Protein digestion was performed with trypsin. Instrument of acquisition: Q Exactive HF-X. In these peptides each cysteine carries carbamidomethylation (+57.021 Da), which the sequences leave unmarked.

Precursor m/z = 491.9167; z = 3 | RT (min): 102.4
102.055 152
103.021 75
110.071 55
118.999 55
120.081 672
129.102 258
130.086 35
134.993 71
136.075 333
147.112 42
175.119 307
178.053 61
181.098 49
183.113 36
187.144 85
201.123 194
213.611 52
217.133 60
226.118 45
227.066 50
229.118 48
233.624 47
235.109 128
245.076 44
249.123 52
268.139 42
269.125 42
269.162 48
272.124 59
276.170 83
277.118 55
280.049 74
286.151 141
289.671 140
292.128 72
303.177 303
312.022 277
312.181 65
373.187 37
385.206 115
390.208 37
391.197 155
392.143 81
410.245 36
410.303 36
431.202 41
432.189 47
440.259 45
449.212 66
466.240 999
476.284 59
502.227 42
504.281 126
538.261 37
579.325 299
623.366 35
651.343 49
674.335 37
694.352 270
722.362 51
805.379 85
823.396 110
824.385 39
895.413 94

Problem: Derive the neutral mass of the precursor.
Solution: A neutral mass of 1472.728 Da follows from (m/z − 1.00728) × 3.

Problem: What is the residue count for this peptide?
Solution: Number of residues: 11.

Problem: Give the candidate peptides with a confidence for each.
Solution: FKDIFEDIYQR
Chance of being right: 0.99
Close rivals: none

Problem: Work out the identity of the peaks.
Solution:
102.06 → imm. E
120.08 → imm. F
136.08 → imm. Y
175.12 → y1
201.12 → DI-28 internal
227.07 → ED-18 internal
229.12 → DI internal
233.62 → y3^2
245.08 → ED internal
249.12 → FE-28 internal
276.17 → b2
277.12 → FE internal
286.15 → y2-17
292.13 → YQ internal
303.18 → y2
373.19 → b3-18
391.20 → b3
392.14 → FED internal
449.21 → y3-17
466.24 → y3
476.28 → a4
504.28 → b4
579.33 → y4
651.34 → b5
694.35 → y5
805.38 → y6-18
823.40 → y6
895.41 → b7

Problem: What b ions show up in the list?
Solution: b2, b3, b4, b5 and b7.